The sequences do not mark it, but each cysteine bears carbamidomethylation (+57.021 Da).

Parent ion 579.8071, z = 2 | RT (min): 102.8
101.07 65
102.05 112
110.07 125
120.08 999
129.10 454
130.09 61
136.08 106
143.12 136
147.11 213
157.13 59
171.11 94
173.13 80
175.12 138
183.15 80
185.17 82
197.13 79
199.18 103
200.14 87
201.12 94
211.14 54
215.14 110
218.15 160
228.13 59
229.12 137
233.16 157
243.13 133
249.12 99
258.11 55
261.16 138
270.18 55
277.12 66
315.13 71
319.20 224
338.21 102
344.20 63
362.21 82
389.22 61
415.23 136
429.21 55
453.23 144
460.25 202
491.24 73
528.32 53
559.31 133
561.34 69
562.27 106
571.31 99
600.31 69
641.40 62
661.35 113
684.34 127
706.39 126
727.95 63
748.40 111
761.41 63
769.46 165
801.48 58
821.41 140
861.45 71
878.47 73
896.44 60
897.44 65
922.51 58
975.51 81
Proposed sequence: [Gln->pyro-Glu]-QLLDFVANQK (confidence 90%)
Chemical formula: C53H83N13O16
Explained intensity: 38%
Bonds covered: 6 of 9
Protein match: NusB/RsmB/TIM44 domain-containing protein (BILFYP9_04673, A0A6N2XF11)
Protein positions: 118-127
Precursor neutral mass: 1157.600 Da
Order not shown by the fragments: Q1-L3, N8-Q9
Fragment annotation: 147.11 y1, 389.22 y3, 460.25 y4, 559.31 y5, 706.39 y6, 821.41 y7, 338.21 b3, 453.23 b4, 600.31 b5, 129.10 y1-H2O, 130.09 y1-NH3, 197.13 a2, 101.07 immonium Q, 120.08 immonium F

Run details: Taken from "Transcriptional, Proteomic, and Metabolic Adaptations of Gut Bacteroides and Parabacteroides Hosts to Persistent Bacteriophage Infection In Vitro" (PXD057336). The proteins were cleaved with trypsin. Fragmentation was carried out by HCD, with Orbitrap Exploris 480 as the instrument.